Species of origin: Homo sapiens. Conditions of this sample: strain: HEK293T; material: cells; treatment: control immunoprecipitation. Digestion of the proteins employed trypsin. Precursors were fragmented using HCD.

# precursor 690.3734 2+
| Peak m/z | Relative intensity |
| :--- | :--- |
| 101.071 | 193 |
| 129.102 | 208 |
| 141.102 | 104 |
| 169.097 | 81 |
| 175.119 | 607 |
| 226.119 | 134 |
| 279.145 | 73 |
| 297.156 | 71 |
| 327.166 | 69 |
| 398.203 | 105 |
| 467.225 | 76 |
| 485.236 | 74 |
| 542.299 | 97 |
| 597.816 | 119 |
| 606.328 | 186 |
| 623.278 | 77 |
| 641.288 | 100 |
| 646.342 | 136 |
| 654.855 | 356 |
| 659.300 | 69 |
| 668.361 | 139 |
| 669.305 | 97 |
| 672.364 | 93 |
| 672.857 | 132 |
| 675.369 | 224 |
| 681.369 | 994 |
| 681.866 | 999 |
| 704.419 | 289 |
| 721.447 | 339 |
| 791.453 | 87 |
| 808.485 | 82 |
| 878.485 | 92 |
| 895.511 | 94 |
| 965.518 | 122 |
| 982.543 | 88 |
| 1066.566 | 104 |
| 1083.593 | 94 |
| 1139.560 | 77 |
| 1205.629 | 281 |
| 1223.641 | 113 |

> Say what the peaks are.
101.07: imm. Q; 141.10: a2; 169.10: b2; 175.12: y1; 226.12: PQ internal; 279.15: b3-H2O; 297.16: b3; 327.17: PQT internal; 398.20: b4; 467.23: b5-H2O; 485.24: b5; 542.30: y10^2; 597.82: y11-NH3^2; 606.33: y11^2; 641.29: b7-H2O; 646.34: y12-NH3^2; 654.86: y12^2; 659.30: b7; 681.37: p-H2O^2; 681.87: p-NH3^2; 704.42: y6-NH3; 721.45: y6; 791.45: y7-NH3; 808.49: y7; 878.49: y8-NH3; 895.51: y8; 965.52: y9-NH3; 982.54: y9; 1066.57: y10-NH3; 1083.59: y10; 1205.63: b12

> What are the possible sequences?
APQTSSSPPPVRR 0.99

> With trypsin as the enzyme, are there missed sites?
Count: 1. Location: after R12.

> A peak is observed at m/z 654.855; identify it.
The peak at m/z 654.855 is assigned to y12^2, which represents the last 12 residues (PQTSSSPPPVRR), charge 2+.